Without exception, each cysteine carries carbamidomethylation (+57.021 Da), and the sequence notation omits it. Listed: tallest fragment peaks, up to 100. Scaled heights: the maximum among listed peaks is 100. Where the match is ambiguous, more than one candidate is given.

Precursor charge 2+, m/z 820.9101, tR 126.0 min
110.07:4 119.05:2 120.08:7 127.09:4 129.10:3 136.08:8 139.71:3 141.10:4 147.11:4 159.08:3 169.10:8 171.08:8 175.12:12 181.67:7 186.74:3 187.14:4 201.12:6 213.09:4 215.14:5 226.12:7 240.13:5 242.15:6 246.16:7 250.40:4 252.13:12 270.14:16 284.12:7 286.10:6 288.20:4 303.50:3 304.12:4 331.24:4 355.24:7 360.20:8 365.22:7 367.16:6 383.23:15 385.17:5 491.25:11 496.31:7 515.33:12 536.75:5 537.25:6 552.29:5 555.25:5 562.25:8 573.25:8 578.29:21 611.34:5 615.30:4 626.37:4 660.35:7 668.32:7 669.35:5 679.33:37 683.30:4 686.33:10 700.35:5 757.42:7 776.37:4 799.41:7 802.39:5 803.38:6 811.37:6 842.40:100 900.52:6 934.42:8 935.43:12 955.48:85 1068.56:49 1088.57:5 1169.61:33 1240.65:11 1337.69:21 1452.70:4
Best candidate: STDPATLIYTSGTTGR 99%
Mods: none; Formula: C69H113N19O27; Calculated monoisotopic mass: 1639.8053 Da; Bond coverage: 10 of 15; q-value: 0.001; Measured neutral mass: 1639.806 Da; Order not fixed by the main ion series: S1-D3, G12-G15
Labelled peaks:
m/z 136.08: immonium Y
m/z 141.10: PA-CO internal
m/z 159.08: GT internal
m/z 169.10: PA internal
m/z 171.08: b2-H2O
m/z 175.12: y1
m/z 187.14: TL-CO internal
m/z 213.09: DP internal
m/z 215.14: TL internal
m/z 252.13: PAT-H2O internal
m/z 270.14: PAT internal
m/z 284.12: DPA internal
m/z 286.10: b3-H2O
m/z 304.12: b3
m/z 383.23: PATL internal
m/z 491.25: y5
m/z 496.31: PATLI internal
m/z 555.25: b6-H2O
m/z 573.25: b6
m/z 578.29: y6
m/z 660.35: y13-H2O++
m/z 668.32: b7-H2O
m/z 669.35: y13++
m/z 679.33: y7
m/z 686.33: b7
m/z 799.41: b8
m/z 842.40: y8
m/z 955.48: y9
m/z 1068.56: y10
m/z 1169.61: y11
m/z 1240.65: y12
m/z 1337.69: y13

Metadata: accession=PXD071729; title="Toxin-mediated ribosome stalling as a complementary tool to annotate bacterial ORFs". The sample material stems from Mycobacterium tuberculosis H37Rv. Cultures induced with anhydrotetracycline 36 h, labelled with azidohomoalanine 12 h; newly synthesized proteins captured on alkyne click-chemistry resin, on-column trypsin digestion; label-free LC-MS/MS on Orbitrap Eclipse. The peptides come from proteins digested with trypsin. These spectra were measured on Orbitrap Eclipse.